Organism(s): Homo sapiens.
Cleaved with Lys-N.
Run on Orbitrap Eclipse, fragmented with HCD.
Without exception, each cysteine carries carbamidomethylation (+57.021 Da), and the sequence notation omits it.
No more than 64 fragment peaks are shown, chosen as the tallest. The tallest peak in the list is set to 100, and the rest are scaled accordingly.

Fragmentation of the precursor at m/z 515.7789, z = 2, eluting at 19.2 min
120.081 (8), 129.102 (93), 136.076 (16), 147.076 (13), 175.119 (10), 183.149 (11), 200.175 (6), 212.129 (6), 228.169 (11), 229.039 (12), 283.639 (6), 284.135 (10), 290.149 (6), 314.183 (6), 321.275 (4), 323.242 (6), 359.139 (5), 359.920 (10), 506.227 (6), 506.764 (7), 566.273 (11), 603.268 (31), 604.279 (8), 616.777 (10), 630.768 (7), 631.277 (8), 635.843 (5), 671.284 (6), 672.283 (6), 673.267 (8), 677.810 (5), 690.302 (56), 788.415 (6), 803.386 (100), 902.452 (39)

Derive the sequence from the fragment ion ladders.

Charge 2+ and m/z 515.7789 put the neutral mass of the precursor at 1029.543 Da.

y series, C-terminal residue first, counted from water plus a proton (19.018):
y1 175.119: +156.101 = R
y2 290.149: +115.030 = D
y4 506.227: +216.078 = maybe D + T, or E + S; order not shown
y5 603.268: +97.041 = P
y6 690.302: +87.034 = S
y7 803.386: +113.084 = L/I
y8 902.452: +99.066 = V
Beyond the last y ion, up to the whole peptide (MH+): 128.10 = K

These singly charged ions give only part of the sequence: KVLSP{216.078}DR. Leu and Ile weigh the same, so both are written L.

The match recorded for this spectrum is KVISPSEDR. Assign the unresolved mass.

216.078 = SE (calculated 216.075)
The peptide's calculated mass is 1029.545 Da.

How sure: confident
Annotated peaks: 175.119: y1, 200.175: a2, 228.169: b2, 290.149: y2, 323.242: b3-H2O, 506.227: y4, 603.268: y5, 672.283: y6-H2O, 673.267: y6-NH3, 690.302: y6, 803.386: y7, 902.452: y8